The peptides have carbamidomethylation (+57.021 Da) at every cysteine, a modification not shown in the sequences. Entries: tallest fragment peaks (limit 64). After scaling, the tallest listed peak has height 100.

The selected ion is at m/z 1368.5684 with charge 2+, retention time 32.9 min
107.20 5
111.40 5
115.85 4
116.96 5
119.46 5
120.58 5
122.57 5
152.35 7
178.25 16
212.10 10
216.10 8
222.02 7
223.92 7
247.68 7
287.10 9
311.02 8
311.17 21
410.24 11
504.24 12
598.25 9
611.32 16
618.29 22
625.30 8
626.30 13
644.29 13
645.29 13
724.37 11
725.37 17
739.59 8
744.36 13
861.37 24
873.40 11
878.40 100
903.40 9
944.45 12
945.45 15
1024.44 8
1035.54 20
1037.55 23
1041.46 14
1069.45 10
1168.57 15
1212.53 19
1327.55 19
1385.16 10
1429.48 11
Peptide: NTGDNLTTDEANYDGNYPYNNNEK
Assignment confidence: 90%
Molecular formula: C113H162N32O48; Calculated mass: 2735.1219 Da; Mass error: +0.1 ppm; Neutral mass: 2735.122 Da; Order not fixed by the main ion series: N1-T2, G3-Y13, G15-N16, P18-Y19, N21-K24
Peak annotations: 504.24 y4; 618.29 y5; 878.40 y7; 1041.46 y8; 1212.53 y10; 1327.55 y11; 216.10 b2; 861.37 y7-NH3; 1024.44 y8-NH3; 598.25 b6-NH3; 287.10 int(GDN)

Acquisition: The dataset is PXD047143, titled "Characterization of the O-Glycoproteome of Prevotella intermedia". The sample was sourced from Prevotella intermedia ATCC 25611 = DSM 20706. Experimental condition: strain: ATCC 25611. For digestion, trypsin was used. Note that the instrument was Orbitrap Fusion Lumos.